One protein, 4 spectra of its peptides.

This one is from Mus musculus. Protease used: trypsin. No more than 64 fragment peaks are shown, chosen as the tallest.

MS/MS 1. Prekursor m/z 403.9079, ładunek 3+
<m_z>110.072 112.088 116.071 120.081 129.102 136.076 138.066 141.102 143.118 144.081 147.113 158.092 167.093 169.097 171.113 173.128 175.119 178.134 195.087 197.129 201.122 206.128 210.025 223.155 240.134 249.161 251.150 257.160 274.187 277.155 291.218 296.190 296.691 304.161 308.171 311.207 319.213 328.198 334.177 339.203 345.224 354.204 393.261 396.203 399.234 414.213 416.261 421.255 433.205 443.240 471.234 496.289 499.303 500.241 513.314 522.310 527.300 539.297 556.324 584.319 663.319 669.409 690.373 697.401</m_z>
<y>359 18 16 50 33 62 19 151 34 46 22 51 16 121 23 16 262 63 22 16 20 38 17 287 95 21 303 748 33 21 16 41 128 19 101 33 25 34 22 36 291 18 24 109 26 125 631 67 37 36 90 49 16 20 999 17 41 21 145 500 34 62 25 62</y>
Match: HIYLGLPAAVR
Confidence in the match: confident, 99%
Assigned peaks: {"110.07": "immonium H", "112.09": "immonium R-17", "136.08": "immonium Y", "141.10": "internal PA-28", "143.12": "internal LG-28", "158.09": "y1-17", "169.10": "internal PA", "171.11": "internal LG", "175.12": "y1", "223.16": "a2", "240.13": "internal PAA", "249.16": "internal IY-28", "251.15": "b2", "257.16": "y5(2+)", "274.19": "y2", "277.16": "internal IY", "328.20": "y3-17", "334.18": "internal YLG", "339.20": "internal GLPA", "345.22": "y3", "396.20": "b3-18", "399.23": "y4-17", "414.21": "b3", "416.26": "y4", "496.29": "y5-17", "499.30": "a4", "513.31": "y5", "527.30": "b4", "556.32": "a5", "584.32": "b5", "669.41": "a6", "697.40": "b6"}

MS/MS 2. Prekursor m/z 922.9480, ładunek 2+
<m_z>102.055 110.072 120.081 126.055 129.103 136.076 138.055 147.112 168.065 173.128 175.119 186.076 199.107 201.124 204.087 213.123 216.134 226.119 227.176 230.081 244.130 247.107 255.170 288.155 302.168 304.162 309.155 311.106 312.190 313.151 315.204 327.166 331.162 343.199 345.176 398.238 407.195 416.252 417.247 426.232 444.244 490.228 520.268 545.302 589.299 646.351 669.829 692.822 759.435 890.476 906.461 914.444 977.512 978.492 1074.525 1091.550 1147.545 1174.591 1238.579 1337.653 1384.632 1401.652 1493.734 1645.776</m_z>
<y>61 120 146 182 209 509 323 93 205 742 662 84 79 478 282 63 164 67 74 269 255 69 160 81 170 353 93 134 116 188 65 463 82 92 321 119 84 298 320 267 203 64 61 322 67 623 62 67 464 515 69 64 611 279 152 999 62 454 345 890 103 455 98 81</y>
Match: SLSGVYM(+15.99)NSMLTQIER
Confidence in the match: confident, 99%
Assigned peaks: {"102.06": "immonium E", "136.08": "immonium Y", "173.13": "a2", "175.12": "y1", "201.12": "b2", "226.12": "internal SGV-18", "244.13": "internal SGV", "288.16": "b3", "304.16": "y2", "311.11": "internal YM(+15.99)", "327.17": "b4-18", "343.20": "internal LTQ", "345.18": "b4", "407.20": "internal SGVY", "416.25": "a5", "417.25": "y3", "426.23": "b5-18", "444.24": "b5", "545.30": "y4", "589.30": "b6-18", "646.35": "y5", "692.82": "y11-17(2+)", "759.44": "y6", "890.48": "y7", "914.44": "p-17(2+)", "977.51": "y8", "1074.53": "y9-17", "1091.55": "y9", "1174.59": "y10-64", "1238.58": "y10", "1337.65": "y11-64", "1384.63": "y11-17", "1401.65": "y11", "1493.73": "y13-64"}

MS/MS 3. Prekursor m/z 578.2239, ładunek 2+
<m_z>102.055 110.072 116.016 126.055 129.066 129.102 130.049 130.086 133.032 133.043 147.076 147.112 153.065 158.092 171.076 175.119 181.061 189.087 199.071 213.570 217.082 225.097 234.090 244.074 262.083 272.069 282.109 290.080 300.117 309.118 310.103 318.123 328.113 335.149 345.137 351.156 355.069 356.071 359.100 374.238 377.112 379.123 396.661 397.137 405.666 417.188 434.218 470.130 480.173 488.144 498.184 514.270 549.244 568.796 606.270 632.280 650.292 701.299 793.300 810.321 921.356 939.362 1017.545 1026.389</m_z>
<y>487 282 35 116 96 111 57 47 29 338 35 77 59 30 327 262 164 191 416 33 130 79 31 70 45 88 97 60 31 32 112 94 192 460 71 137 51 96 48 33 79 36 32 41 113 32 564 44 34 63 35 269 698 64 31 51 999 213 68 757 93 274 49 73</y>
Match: ESEC(+57.02)TDVC(+57.02)R
Confidence in the match: confident, 99%
Assigned peaks: {"102.06": "a1", "133.04": "immonium C(cam)", "158.09": "y1-17", "175.12": "y1", "189.09": "a2", "199.07": "b2-18", "217.08": "b2", "234.09": "internal C(+57.02)T-28", "244.07": "internal C(+57.02)T-18", "262.08": "internal C(+57.02)T", "272.07": "internal EC(+57.02)-18", "290.08": "internal EC(+57.02)", "318.12": "y2-17", "328.11": "b3-18", "335.15": "y2", "359.10": "internal SEC(+57.02)-18", "377.11": "internal SEC(+57.02)", "396.66": "y6-18(2+)", "405.67": "y6(2+)", "417.19": "y3-17", "434.22": "y3", "488.14": "b4-18", "549.24": "y4", "632.28": "y5-18", "650.29": "y5", "793.30": "y6-17", "810.32": "y6", "921.36": "y7-18", "939.36": "y7", "1026.39": "y8"}

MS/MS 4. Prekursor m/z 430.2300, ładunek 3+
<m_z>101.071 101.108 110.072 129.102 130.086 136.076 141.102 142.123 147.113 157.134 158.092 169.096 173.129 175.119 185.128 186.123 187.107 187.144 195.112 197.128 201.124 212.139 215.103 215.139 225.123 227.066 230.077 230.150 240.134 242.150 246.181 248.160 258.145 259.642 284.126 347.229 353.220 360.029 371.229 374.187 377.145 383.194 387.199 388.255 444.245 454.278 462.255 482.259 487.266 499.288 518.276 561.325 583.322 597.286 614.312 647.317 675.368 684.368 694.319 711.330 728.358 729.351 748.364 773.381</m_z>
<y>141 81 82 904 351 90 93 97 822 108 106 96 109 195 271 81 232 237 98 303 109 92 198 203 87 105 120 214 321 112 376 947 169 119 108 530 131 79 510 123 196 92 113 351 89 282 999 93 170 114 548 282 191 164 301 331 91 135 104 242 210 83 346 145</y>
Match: KELQDNVDVTK
Confidence in the match: confident, 99%
Assigned peaks: {"101.07": "immonium Q", "101.11": "a1", "129.10": "y1-18", "130.09": "y1-17", "147.11": "y1", "173.13": "internal VT-28", "187.11": "internal VD-28", "201.12": "internal VT", "215.10": "internal VD", "230.08": "internal DN", "230.15": "a2", "240.13": "b2-18", "242.15": "internal LQ", "248.16": "y2", "258.15": "b2", "347.23": "y3", "353.22": "b3-18", "371.23": "b3", "444.25": "y4-18", "462.26": "y4", "482.26": "b4-17", "499.29": "b4", "561.33": "y5", "597.29": "b5-17", "614.31": "b5", "675.37": "y6", "711.33": "b6-17", "728.36": "b6"}

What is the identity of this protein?
Solute carrier organic anion transporter family member 1A1 (Slco1a1, Q9QXZ6).

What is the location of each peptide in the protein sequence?
SLSGVYMNSMLTQIER (34-49), KELQDNVDVTK (273-283), HIYLGLPAAVR (599-609), ESECTDVCR (648-656).

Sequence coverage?
A total of 47 of 670 residues (7%).